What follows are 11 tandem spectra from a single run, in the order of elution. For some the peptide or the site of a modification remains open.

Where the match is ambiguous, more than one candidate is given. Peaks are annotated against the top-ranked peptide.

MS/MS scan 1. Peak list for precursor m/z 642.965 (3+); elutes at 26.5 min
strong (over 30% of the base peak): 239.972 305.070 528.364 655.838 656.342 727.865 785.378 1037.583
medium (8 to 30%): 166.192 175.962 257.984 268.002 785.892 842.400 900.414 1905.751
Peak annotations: y4 at 528.364, y12++ at 655.838, y12++ isotope at 656.342, y14++ at 727.865, y15++ at 785.378, y16++ at 842.400
Assignment: GADNDGSGSESGYTTPKKR
ID confidence: probable
Alternative assignments: -
PTMs: none
Calculated mass: 1925.8715 Da
Bond coverage: 5 of 18
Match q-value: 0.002
Observed mass: 1925.873 Da

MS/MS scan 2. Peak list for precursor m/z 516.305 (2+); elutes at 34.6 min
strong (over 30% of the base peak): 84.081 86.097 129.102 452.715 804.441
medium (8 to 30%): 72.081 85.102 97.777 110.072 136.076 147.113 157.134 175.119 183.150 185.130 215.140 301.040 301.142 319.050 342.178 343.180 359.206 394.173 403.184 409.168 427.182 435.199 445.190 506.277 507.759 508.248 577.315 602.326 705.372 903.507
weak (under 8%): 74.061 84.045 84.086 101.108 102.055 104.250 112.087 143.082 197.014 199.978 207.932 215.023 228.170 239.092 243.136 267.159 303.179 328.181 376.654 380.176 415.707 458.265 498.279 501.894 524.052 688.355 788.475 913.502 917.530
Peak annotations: imm(V) at 72.081, imm(T) at 74.061, imm(Q-NH3) at 84.045, imm(K-NH3) at 84.081, a1 at 101.108, imm(R-NH3) at 112.087, y1 at 175.119, b2 at 228.170, y4 at 506.277, y5 at 577.315, y6 at 705.372, y7 at 804.441, y8 at 903.507
Assignment: KVVQATMVR
ID confidence: secure
Alternative assignments: -
PTMs: none
Calculated mass: 1030.5957 Da
Bond coverage: 6 of 8
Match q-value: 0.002
Observed mass: 1030.595 Da

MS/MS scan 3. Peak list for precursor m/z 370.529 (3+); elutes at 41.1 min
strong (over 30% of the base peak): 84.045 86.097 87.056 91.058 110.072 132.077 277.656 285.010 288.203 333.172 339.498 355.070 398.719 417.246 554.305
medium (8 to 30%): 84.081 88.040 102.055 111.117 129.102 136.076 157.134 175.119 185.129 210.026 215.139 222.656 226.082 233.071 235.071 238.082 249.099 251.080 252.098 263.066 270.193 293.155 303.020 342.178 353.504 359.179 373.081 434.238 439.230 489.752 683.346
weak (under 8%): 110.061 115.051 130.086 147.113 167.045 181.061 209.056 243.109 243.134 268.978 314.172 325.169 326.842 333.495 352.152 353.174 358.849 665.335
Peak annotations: imm(E-H2O) at 84.045, imm(L/I) at 86.097, a1 at 87.056, imm(E) at 102.055, imm(H) at 110.072, internal AL-CO at 157.134, y1 at 175.119, internal AL at 185.129, internal LE-CO at 215.139, b2-NH3 at 226.082, b2 at 243.109, internal LE at 243.134, y2-H2O at 270.193, y4++ at 277.656, y2 at 288.203, internal ALE at 314.172, y5-H2O++ at 333.172, y5++ at 342.178, y6++ at 398.719, y3 at 417.246, y7++ at 434.238, y8-NH3++ at 489.752, y4 at 554.305, y5-H2O at 665.335, y5 at 683.346
Assignment: NQALEHELR
ID confidence: secure
Alternative assignments: -
PTMs: none
Calculated mass: 1108.5625 Da
Bond coverage: 7 of 8
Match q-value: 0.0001
Observed mass: 1108.565 Da

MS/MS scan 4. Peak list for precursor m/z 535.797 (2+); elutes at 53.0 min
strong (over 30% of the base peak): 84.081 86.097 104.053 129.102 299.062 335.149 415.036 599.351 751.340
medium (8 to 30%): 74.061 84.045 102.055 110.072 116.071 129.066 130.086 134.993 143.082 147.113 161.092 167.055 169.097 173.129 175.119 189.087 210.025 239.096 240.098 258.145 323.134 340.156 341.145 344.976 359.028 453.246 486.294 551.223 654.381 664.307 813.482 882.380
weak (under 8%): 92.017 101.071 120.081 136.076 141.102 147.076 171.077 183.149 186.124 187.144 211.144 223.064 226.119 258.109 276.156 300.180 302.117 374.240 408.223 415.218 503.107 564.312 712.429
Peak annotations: imm(T) at 74.061, imm(E-H2O) at 84.045, imm(K-NH3) at 84.081, imm(L/I) at 86.097, imm(Q) at 101.071, a1 at 102.055, y1-H2O at 129.102, y1-NH3 at 130.086, y1 at 147.113, b2-H2O at 240.098, b2 at 258.109, y5++ at 300.180, b3-H2O at 341.145, y3 at 374.240, internal LPQN at 453.246, y5 at 599.351, y6 at 712.429, y7 at 813.482
Assignment: EQTLPQNIK
ID confidence: probable
Alternative assignments: -
PTMs: none
Calculated mass: 1069.5768 Da
Bond coverage: 5 of 8
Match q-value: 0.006
Observed mass: 1069.579 Da

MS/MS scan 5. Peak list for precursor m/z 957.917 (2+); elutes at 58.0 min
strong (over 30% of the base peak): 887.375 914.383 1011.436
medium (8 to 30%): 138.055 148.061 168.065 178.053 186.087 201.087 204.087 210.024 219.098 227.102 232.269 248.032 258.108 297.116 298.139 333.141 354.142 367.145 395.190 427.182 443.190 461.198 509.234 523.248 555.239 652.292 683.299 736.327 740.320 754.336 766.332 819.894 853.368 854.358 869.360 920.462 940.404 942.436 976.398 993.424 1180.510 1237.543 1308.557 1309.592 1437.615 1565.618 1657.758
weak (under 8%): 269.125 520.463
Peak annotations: nothing assigned
Assignment: unknown
Observed mass: 1913.819 Da

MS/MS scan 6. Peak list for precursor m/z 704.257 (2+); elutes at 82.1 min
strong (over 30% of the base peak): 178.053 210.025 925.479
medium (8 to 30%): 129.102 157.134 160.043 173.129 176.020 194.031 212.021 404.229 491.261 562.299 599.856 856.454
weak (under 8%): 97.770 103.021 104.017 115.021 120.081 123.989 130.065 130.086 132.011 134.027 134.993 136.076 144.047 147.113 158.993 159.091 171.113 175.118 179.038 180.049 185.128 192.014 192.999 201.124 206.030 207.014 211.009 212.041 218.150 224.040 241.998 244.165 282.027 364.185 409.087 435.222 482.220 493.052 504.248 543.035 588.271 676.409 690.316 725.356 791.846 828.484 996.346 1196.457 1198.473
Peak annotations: nothing assigned
Assignment: no peptide assigned
Observed mass: 1406.499 Da

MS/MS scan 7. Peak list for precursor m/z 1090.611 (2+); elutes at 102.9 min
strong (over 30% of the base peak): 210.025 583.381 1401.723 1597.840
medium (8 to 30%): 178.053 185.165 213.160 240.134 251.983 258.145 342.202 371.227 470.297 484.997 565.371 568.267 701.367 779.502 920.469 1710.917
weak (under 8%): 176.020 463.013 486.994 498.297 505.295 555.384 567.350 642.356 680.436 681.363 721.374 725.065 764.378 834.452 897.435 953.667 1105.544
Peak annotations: a2 at 185.165, b2 at 213.160, internal EK-H2O at 240.134, internal EK at 258.145, b3 at 342.202, internal EKL at 371.227, b4 at 470.297, y5 at 505.295, a5 at 555.384, b5-H2O at 565.371, b5 at 583.381, b6 at 680.436, y13++ at 701.367, y7 at 721.374, b7 at 779.502, y8 at 834.452, y13 at 1401.723, y15 at 1597.840, y16 at 1710.917
Assignment: LVEKLPVPQNEVITDASVTK
ID confidence: probable
Alternative assignments: -
PTMs: none
Calculated mass: 2179.2100 Da
Bond coverage: 9 of 19
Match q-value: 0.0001
Observed mass: 2179.207 Da

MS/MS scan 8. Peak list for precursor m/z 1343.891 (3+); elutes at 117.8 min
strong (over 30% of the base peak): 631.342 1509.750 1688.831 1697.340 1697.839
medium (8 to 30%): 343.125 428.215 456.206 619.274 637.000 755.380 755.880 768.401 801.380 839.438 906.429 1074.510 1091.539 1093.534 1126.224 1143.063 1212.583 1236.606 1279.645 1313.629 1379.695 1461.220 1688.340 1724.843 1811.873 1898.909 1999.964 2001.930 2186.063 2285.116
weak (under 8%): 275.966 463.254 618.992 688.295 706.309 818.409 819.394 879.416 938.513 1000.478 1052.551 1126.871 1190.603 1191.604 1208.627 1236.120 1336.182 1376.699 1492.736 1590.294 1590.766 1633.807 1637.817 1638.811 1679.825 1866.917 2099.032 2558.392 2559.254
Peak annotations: nothing assigned
Assignment: no reliable match
Observed mass: 4028.651 Da

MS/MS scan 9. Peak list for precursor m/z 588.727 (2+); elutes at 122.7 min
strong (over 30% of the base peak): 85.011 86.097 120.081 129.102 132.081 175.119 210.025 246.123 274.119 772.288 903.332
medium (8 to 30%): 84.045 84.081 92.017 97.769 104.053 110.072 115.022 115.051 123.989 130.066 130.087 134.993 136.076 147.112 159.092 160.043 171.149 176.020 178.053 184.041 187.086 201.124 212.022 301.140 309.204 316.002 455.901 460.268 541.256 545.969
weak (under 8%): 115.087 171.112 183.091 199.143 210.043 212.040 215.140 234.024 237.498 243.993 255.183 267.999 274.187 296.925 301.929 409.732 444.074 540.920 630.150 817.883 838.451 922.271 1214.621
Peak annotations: nothing assigned
Assignment: unassigned
Observed mass: 1175.439 Da

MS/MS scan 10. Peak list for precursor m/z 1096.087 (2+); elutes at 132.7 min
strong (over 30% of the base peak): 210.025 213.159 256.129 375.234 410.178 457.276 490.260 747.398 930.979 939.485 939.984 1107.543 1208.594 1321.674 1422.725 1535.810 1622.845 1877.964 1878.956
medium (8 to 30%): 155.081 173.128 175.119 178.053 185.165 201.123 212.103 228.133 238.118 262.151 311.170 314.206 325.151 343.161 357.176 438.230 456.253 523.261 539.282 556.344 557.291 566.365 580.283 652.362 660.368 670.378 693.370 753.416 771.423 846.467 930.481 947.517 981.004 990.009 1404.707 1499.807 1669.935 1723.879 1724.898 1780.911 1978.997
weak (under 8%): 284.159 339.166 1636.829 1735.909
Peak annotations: nothing assigned
Assignment: unidentified
Observed mass: 2190.159 Da

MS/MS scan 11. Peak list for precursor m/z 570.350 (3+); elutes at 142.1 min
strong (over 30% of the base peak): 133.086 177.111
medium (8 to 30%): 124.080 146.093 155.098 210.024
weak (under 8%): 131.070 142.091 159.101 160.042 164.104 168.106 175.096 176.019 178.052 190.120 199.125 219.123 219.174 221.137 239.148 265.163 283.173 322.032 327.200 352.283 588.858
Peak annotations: nothing assigned
Assignment: not identified
Observed mass: 1708.028 Da

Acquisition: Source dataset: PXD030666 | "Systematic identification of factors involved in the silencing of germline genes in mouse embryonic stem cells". The origin of the sample is Mus musculus. The study seeks factors that silence germline genes in mouse embryonic stem cells, using a genome-wide CRISPR knockout screen with a Dazl-GFP reporter. For proteomics, endogenous USP7 was immunoprecipitated from wild-type and Usp7-knockout embryonic stem cells in three independent experiments. The knockout cells serve as the negative control for identifying USP7 interactors. Recorded for this sample: material: embryonic stem cells; genotype: Usp7 knockout; treatment: anti-USP7 immunoprecipitation; extract: USP7 immunoprecipitate. Enzymatic digestion was performed using trypsin. Measured on Q Exactive Plus.